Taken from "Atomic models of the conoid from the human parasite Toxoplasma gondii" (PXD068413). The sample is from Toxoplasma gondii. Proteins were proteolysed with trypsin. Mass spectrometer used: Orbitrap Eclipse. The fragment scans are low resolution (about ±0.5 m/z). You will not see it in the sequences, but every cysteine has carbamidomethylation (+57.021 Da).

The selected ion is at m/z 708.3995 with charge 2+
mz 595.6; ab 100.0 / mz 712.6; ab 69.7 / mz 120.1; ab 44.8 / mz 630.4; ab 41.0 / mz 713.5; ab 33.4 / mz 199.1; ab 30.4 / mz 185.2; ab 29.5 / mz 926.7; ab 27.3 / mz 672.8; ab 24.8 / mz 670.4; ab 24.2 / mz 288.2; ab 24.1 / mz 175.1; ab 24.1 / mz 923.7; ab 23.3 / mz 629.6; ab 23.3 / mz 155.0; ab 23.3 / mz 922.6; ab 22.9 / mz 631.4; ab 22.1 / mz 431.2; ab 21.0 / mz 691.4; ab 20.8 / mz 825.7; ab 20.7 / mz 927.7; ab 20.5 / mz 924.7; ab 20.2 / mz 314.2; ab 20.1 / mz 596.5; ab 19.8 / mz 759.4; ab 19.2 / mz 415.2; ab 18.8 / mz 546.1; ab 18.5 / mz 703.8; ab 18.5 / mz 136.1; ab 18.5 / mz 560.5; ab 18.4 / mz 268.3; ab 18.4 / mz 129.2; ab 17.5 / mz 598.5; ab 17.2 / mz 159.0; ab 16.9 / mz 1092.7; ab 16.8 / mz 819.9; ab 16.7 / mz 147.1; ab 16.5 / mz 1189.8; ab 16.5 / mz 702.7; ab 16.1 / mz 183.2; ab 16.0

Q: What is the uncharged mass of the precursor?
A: It is 1414.784 Da, since (m/z − 1.00728) × 2 gives that value.

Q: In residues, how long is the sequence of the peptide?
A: It has 13 residues.

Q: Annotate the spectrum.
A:
imm(F) 120.1
b2+ 159.0
y1+ 175.1
y2+ 288.2
y5-NH3+ 598.5
y11++ 629.6
y6+ 712.6
y6+ isotope 713.5
y7+ 825.7
y8+ 926.7
y8+ isotope 927.7

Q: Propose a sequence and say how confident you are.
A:
- SAPSFTLPVLDLR	firm

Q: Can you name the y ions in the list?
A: y1, y2, y6, y7, y8 and y11.

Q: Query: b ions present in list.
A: b2.

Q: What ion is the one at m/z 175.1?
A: Identity of m/z 175.1: y1+ - the last residue (R), charge 1+.